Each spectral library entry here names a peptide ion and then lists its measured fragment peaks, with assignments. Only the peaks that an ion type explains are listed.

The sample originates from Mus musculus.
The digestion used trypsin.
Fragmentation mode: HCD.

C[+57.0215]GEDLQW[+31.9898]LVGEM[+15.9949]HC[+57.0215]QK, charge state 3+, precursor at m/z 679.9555
101.07 24 imm. Q
102.05 20 imm. E
110.07 15 imm. H
129.10 30 y_1-H2O
130.09 17 y_1-NH3
133.04 60 a_1
147.11 34 y_1
190.06 18 a_2
218.06 39 b_2
242.15 10 int LQ
302.10 12 int GED
347.10 26 b_3
347.13 13 int QW[+31.9898]
435.20 22 y_3
453.18 19 y_7^2
460.22 14 int LQW[+31.9898]
462.13 28 b_4
502.72 13 y_8^2
547.22 9 a_5
572.26 20 y_4
575.21 17 b_5
655.30 10 y_5-CH4SO
703.27 22 b_6
719.30 14 y_5
723.81 14 y_11-NH3^2
841.36 65 y_7-CH4SO
903.33 9 b_7-H2O
905.36 100 y_7
921.34 24 b_7
940.43 31 y_8-CH4SO
1004.43 43 y_8
1053.52 10 y_9-CH4SO
1117.51 12 y_9
Conf.: 0.90

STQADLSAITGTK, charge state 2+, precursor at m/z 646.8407
101.07 92 imm. Q
129.10 26 y_1-H2O
130.09 8 y_1-NH3
147.11 15 y_1
159.08 5 int SA
161.09 36 a_2
171.08 50 b_2-H2O
172.11 9 int QA-CO
189.09 28 b_2
200.10 12 int QA
201.12 5 int LS
212.10 8 int TQ-H2O
230.11 11 int TQ
248.16 7 y_2
299.14 31 b_3-H2O
305.18 25 y_3
315.13 12 int QAD
317.15 15 b_3
387.19 6 int ADLS
388.18 10 b_4
388.22 5 y_4-H2O
406.23 58 y_4
485.20 5 b_5-H2O
503.21 6 b_5
519.31 22 y_5
543.79 46 y_11-H2O^2
590.35 32 y_6
659.37 5 y_7-H2O
677.38 79 y_7
790.47 41 y_8
887.48 6 y_9-H2O
905.49 75 y_9
958.52 7 y_10-H2O
976.53 100 y_10
1087.57 22 y_11-NH3
1104.59 22 y_11
Conf.: 0.99